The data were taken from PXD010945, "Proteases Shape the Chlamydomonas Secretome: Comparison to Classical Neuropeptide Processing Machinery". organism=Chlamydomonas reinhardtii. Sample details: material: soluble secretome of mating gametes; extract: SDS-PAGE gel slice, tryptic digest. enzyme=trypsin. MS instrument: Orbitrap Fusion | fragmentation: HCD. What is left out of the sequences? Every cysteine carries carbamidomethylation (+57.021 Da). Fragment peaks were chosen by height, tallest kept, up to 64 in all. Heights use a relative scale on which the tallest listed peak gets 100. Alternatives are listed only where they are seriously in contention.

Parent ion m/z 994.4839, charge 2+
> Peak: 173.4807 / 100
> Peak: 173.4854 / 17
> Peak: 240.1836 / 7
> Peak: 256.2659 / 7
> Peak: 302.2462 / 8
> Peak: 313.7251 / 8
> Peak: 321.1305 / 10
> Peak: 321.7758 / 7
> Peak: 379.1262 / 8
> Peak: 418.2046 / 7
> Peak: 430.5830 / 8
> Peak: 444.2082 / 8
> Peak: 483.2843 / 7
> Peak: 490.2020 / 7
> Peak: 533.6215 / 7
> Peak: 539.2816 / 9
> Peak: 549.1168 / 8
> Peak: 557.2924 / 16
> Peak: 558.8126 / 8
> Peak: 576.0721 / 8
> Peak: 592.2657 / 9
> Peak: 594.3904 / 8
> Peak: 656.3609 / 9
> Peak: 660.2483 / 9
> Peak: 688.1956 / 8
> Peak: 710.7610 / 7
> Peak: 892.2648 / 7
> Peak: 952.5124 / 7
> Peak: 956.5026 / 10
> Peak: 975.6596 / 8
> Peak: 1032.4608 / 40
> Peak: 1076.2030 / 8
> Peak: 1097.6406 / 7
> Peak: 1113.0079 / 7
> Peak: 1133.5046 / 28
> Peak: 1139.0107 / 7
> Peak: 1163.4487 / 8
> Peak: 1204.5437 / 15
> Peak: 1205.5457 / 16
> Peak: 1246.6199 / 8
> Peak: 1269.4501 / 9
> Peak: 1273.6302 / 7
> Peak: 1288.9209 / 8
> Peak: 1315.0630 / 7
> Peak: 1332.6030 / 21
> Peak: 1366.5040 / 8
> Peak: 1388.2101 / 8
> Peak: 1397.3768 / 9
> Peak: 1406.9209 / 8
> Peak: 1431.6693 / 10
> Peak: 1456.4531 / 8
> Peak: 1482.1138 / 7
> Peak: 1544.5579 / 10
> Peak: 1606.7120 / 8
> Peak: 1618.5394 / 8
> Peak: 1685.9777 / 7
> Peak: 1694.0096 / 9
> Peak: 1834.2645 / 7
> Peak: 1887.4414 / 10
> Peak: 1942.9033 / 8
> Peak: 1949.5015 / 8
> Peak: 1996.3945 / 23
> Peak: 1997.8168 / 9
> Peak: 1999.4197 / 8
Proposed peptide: GSVEAIVQATPDEVSSENR [90%]
Mods: none | Formula: C81H134N24O34 | Monoisotopic mass: 1986.9494 Da | Precursor error: +1.9 ppm | Share of listed intensity explained: 27% | Backbone bonds with an ion: 8 of 18 | Protein's organism: Chlamydomonas reinhardtii | Residues the ladder does not order: G1-A5, P11-V14, E17-R19
Identified fragments: 418.2046 y(3); 592.2657 y(5); 1032.4608 y(9); 1133.5046 y(10); 1204.5437 y(11); 1332.6030 y(12); 1431.6693 y(13); 444.2082 b(5); 557.2924 b(6); 656.3609 b(7); 956.5026 b(10); 539.2816 b(6)-H2O; 1205.5457 y(11) M+1